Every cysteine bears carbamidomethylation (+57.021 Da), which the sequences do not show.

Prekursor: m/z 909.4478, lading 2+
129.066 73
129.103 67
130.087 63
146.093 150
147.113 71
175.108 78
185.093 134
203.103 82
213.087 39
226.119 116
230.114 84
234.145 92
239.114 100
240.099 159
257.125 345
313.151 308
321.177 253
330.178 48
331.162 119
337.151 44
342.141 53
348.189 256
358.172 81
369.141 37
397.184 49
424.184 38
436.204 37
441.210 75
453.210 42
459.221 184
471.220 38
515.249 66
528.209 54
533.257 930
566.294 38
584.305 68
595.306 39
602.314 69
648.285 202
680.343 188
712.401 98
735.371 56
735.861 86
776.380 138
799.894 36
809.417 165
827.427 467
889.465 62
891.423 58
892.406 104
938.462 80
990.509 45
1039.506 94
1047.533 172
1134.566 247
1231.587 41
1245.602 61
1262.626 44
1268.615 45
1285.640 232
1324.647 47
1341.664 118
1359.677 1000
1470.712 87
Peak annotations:
m/z 129.103: y1-H2O
m/z 130.087: y1-NH3
m/z 147.113: y1
m/z 175.108: a2
m/z 185.093: b2-H2O
m/z 203.103: b2
m/z 213.087: internal DP
m/z 226.119: internal QP
m/z 230.114: internal TQ
m/z 234.145: y2
m/z 257.125: internal QQ
m/z 313.151: b3-H2O
m/z 321.177: y3
m/z 331.162: b3
m/z 358.172: internal TQQ
m/z 436.204: y4
m/z 441.210: b4-H2O
m/z 459.221: b4
m/z 471.220: internal PQSGT
m/z 515.249: y5-H2O
m/z 533.257: y5
m/z 584.305: internal PQSGTL
m/z 648.285: y6
m/z 680.343: y13++
m/z 735.371: y14-H2O++
m/z 735.861: y14-NH3++
m/z 776.380: y7
m/z 799.894: y15-NH3++
m/z 889.465: y8
m/z 990.509: y9
m/z 1047.533: y10
m/z 1134.566: y11
m/z 1245.602: y12-NH3
m/z 1262.626: y12
m/z 1268.615: b12-NH3
m/z 1285.640: b12
m/z 1341.664: y13-H2O
m/z 1359.677: y13
m/z 1470.712: y14-NH3
What it could be: {"TTQQPQSGTLKDPDSSK": 0.99}
PTMs: none
Explained intensity: 72%
Bonds covered: 15 of 16
Protein match: Synapsin-2 (SYN2, Q92777)
Location: 431-447
Species: Homo sapiens
Measured neutral mass: 1816.881 Da

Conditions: The sample material stems from Homo sapiens. Conditions of this sample: clinical group: histologically normal; time: adult; material: frontal cortex; extract: basic reversed-phase peptide fractionation; method: basic reversed-phase fractionation, LTQ Orbitrap Elite; fraction: 11. Fragmentation method: HCD.